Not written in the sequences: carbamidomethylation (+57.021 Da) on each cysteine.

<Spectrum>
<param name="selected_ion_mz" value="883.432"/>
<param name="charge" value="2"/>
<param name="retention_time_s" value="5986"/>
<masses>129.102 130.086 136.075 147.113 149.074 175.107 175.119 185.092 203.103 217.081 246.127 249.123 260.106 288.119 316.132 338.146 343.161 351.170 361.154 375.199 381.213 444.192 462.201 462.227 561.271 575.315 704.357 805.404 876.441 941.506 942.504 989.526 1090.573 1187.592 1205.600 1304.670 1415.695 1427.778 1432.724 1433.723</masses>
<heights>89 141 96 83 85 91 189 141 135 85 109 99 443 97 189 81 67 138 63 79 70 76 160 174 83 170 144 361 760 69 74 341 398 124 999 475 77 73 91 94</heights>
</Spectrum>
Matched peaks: 1205.60 = y11; 876.44 = y8; 1304.67 = y12; 260.11 = int MQ; 1090.57 = y10; 805.40 = y7; 989.53 = y9; 175.12 = y1; 316.13 = b3-H2O; 462.23 = y4; 575.32 = y5; 462.20 = b4; 704.36 = y6; 185.09 = b2-H2O; 203.10 = b2; 1187.59 = y11-H2O; 288.12 = int SAE; 1433.72 = y13 13C; 175.11 = a2; 1432.72 = y13; 217.08 = int DT; 561.27 = b5; 375.20 = y3; 1415.70 = y13-NH3; 444.19 = b4-H2O; 343.16 = int QVD; 361.15 = int TMQ
Candidates, best first:
1) TTMQVDTLATELSAER: 0.99
Modifications: none
Molecular formula: C72H124N20O29S
Matched intensity: 84%
Bonds covered: 13 of 15
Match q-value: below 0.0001
From protein: Myosin-10 (LOC127356306, A0A8C4I0B1)
Residues: 1793-1808
Species: Dicentrarchus labrax
Order not fixed by the main ion series: A14-E15

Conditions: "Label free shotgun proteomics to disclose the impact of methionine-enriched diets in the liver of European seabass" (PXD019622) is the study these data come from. The sample was taken from Dicentrarchus labrax. Liver protein extracted in urea/thiourea/CHAPS, 2-D cleanup, SP3 preparation, Trypsin/LysC digestion; nanoLC on 50 cm C18 EASY-Spray column coupled to Q Exactive, positive DDA top-10 HCD; TOP3 precursor-intensity label-free quantification. Sample details: material: liver; time: 85 days of feeding. Digested with trypsin. The instrument in this experiment was Q Exactive.